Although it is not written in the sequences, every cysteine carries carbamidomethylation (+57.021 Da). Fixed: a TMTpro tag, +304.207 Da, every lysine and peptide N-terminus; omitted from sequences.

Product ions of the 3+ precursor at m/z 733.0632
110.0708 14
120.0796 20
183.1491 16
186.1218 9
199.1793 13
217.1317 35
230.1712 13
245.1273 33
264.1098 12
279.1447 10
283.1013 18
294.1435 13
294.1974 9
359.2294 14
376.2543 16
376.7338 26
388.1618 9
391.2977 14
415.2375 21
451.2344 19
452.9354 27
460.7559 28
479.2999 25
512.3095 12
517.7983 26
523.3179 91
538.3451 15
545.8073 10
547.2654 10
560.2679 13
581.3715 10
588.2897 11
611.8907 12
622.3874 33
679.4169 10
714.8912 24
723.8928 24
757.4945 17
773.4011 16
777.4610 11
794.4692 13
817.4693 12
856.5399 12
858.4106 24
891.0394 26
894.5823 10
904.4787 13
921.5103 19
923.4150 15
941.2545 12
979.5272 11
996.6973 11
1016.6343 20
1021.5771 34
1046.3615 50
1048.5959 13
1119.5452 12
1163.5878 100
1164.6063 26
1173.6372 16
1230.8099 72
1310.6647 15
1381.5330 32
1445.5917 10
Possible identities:
- AFVGNQLPFIGFTYYR: 90%
Mods: only the fixed ones | Elemental formula: C101[13C]7H154N22[15N]2O25 | Theoretical neutral mass: 2196.1693 Da | Share of listed intensity explained: 24% | Cleavages seen: 6 of 15 | Organism: Homo sapiens | Precursor neutral mass: 2196.168 Da | Stretches of unproven order: N5-Q6, P8-R16
Peak identities: 1163.59 (y9) | 523.32 (b2) | 622.39 (b3) | 120.08 (imm. F) | 921.51 (b6) | 451.23 (y7-H2O²⁺) | 376.25 (b1) | 904.48 (b6-NH3) | 679.42 (b4)

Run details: Sample source (organism): Homo sapiens. Recorded for this sample: run type: fraction series; material: spinal cord tissue; extract: high-pH reversed-phase peptide fraction; fraction: 49. Proteins were cut into peptides with trypsin. Instrument: Orbitrap Astral (fragmentation by HCD).